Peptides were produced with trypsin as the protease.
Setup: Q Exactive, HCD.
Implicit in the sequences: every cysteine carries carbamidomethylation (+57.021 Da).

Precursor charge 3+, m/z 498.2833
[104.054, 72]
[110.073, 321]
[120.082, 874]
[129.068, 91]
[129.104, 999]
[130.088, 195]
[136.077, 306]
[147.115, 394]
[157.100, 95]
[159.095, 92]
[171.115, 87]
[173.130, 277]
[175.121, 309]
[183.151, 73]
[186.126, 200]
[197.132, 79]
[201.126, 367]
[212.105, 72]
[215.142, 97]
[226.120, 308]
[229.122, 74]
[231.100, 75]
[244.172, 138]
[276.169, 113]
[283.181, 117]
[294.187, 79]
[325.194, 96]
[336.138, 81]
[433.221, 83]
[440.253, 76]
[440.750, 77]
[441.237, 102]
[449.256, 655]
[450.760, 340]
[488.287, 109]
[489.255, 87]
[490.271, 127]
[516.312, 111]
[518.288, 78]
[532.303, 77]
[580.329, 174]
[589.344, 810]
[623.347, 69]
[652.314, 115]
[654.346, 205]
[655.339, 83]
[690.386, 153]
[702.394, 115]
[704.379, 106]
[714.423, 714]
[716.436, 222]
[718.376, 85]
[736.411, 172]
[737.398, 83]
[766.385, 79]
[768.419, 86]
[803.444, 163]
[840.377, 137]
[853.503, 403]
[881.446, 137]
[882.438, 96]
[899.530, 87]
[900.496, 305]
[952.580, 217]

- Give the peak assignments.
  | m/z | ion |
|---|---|
| 175.121 | y1 +R |
| 516.312 | y4 +LVE |
| 716.436 | y6 +TV |
| 853.503 | y7 +H |
| 952.580 | y8 +V |
| 589.344 | y10²⁺ +PQ |
| 690.386 | y12²⁺ +SD |
| 201.126 | b2 +LS |
| 489.255 | b9²⁺ |
| 532.303 | y9-NH3²⁺ |
| 580.329 | y10-H2O²⁺ |
| 173.130 | a2 |
| 110.073 | immonium H |

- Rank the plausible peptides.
  LSDPQVHTVLVER, 0.99

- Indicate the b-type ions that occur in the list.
  b2 and b9.

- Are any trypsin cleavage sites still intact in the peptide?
  No.

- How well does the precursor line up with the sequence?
  Against the calculated m/z of 498.2755, the error is +15.7 ppm.

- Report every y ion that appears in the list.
  y1, y4, y6, y7, y8, y10 and y12.